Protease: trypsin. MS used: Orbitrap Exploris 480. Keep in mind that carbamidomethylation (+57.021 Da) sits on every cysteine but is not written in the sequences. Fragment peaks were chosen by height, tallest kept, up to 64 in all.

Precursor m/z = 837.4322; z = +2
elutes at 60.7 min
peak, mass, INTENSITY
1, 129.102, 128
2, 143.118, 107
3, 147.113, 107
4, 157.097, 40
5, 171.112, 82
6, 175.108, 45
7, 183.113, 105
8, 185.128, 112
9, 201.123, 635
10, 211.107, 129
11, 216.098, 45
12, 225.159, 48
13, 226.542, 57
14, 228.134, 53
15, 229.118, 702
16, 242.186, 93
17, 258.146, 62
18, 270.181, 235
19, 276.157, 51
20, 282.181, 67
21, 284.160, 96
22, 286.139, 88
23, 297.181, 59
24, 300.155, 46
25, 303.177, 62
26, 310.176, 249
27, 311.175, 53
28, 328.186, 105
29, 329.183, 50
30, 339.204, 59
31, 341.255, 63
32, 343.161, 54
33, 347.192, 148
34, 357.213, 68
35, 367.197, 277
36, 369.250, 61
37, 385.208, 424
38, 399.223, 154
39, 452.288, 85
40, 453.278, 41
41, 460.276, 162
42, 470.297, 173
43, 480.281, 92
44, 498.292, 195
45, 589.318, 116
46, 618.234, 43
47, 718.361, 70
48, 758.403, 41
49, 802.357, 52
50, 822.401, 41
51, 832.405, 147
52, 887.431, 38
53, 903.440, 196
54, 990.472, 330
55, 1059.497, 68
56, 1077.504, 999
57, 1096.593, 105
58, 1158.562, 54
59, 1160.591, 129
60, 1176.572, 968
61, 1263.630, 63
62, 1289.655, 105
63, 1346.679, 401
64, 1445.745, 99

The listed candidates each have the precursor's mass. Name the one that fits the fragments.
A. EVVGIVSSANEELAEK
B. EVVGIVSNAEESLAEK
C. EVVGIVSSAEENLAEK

The answer is A.

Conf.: secure
Fragment annotation: y1-H2O = 129.102, GI-CO internal = 143.118, y1 = 147.113, VG internal = 157.097, GI internal = 171.112, LA internal = 185.128, a2 = 201.123, b2-H2O = 211.107, b2 = 229.118, y2-H2O = 258.146, VGI internal = 270.181, y2 = 276.157, b3-H2O = 310.176, b3 = 328.186, y3-H2O = 329.183, y3 = 347.192, a4 = 357.213, b4-H2O = 367.197, VVGI internal = 369.250, b4 = 385.208, y4 = 460.276, a5 = 470.297, b5-H2O = 480.281, b5 = 498.292, y5 = 589.318, y6 = 718.361, y7 = 832.405, y8 = 903.440, y9 = 990.472, y10-H2O = 1059.497, y10 = 1077.504, y11-H2O = 1158.562, y11 = 1176.572, y12 = 1289.655, y13 = 1346.679, y14 = 1445.745